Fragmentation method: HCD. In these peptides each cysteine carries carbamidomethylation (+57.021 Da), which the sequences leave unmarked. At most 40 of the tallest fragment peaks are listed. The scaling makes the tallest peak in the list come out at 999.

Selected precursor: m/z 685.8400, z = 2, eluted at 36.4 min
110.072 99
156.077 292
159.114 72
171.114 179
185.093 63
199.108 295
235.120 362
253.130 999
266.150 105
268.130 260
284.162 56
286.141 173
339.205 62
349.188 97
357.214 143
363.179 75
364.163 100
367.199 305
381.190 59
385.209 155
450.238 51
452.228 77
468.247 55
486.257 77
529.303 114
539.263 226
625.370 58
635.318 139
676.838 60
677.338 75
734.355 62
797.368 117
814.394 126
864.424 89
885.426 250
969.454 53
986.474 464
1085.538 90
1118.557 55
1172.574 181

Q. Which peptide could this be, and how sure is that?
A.
- TPSVTAQFSAQPH: 0.99

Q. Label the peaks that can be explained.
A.
- y2, 253.130
- y9, 986.474
- y2-H2O, 235.120
- b4-H2O, 367.199
- b2, 199.108
- y1, 156.077
- b3-H2O, 268.130
- y8, 885.426
- y5, 539.263
- y11, 1172.574
- a2, 171.114
- b3, 286.141
- b4, 385.209
- a4, 357.214
- y12 2+, 635.318
- y7, 814.394
- y7-NH3, 797.368
- int(PSV-H2O), 266.150
- y3-NH3, 364.163
- immonium H, 110.072
- y10, 1085.538
- b5, 486.257
- y4, 452.228
- p-H2O 2+ isotope, 677.338
- y3-H2O, 363.179
- int(PS), 185.093
- p-H2O 2+, 676.838
- y3, 381.190
- int(PSV), 284.162
- b11, 1118.557
- b5-H2O, 468.247
- y9-NH3, 969.454

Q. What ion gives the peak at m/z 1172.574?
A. The peak at m/z 1172.574 belongs to y11, i.e. the last 11 residues (SVTAQFSAQPH), charge 1+.

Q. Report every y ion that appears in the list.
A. y1, y2, y3, y4, y5, y7, y8, y9, y10, y11 and y12.